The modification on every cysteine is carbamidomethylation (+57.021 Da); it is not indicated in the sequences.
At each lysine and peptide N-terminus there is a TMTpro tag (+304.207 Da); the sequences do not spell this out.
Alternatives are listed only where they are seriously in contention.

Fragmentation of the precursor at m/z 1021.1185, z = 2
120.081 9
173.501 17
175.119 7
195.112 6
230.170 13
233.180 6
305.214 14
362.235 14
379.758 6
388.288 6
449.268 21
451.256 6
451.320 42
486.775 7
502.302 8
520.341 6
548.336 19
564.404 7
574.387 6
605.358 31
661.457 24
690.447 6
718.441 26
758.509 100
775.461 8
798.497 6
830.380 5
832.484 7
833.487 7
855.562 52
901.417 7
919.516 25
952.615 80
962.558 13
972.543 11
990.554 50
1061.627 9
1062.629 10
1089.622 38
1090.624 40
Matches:
#1 GSVGIGGSAVPPPPIK (prob. 0.99)
Chemical formula: C81[13C]14H159N19[15N]4O25 | Calculated monoisotopic mass: 2040.2229 Da | Error: -0.2 ppm | Intensity explained: 86% | Bond coverage: 15 of 15 | Protein match: YTH domain-containing family protein (Ythdf3, A6IH99) | Protein's organism: Rattus norvegicus
Fragment assignments: int. PP = 195.112 | intact tag = 305.214 | b1 = 362.235 | b2 = 449.268 | y1 = 451.320 | int. PPPPI = 502.302 | a3 = 520.341 | b3 = 548.336 | y2 = 564.404 | b4 = 605.358 | y3 = 661.457 | a5 = 690.447 | b5 = 718.441 | y4 = 758.509 | b6 = 775.461 | b7 = 832.484 | y5 = 855.562 | b8 = 919.516 | y6 = 952.615 | a9 = 962.558 | b9-H2O = 972.543 | b9 = 990.554 | a10 = 1061.627 | a10 iso1 = 1062.629 | b10 = 1089.622 | b10 iso1 = 1090.624

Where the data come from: The biological material was derived from Rattus norvegicus. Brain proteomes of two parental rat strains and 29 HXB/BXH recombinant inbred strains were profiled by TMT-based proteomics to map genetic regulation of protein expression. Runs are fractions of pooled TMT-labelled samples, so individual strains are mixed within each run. The sample: material: whole brain. Digested with trypsin. Spectra from Orbitrap Fusion, fragmentation method HCD.